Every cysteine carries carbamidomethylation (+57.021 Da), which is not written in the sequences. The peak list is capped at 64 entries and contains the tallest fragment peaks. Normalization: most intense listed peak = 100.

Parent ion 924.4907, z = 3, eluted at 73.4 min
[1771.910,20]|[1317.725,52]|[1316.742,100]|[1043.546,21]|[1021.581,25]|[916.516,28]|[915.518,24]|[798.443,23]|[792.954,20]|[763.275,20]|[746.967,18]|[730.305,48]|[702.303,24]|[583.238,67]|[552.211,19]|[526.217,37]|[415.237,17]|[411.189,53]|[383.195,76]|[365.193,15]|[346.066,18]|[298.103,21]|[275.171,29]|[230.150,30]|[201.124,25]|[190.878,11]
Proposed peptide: (pyro)-QADIDGFLVGGASLKPAFVDIINATKQ 0.90
Molecular formula: C126H199N31O39; Mass error: -1.4 ppm; Explained intensity: 66%; Backbone bonds with an ion: 8 of 26; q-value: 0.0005; Source protein: Triosephosphate isomerase (FUG_LOCUS103904, A0A2H3G528); Location: 221-247; Protein's organism: Gibberella zeae; Neutral mass: 2770.450 Da; Residues the ladder does not order: Q1-D3, L8-V9, G10-K15, P16-T25, K26-Q27
Fragment ions: 201.12 [internal-SL], 230.15 [internal-TK], 275.17 [y(2)], 298.10 [b(3)], 383.20 [a(4)], 411.19 [b(4)], 415.24 [internal-PAFV], 526.22 [b(5)], 583.24 [b(6)], 730.31 [b(7)], 915.52 [y(18) 2+], 1021.58 [y(20) 2+], 1316.74 [y(12)]

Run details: Biological source: Fusarium graminearum. Sample details: extract: stress granule-enriched fraction. Proteins were digested with trypsin. The peptides were measured on Q Exactive.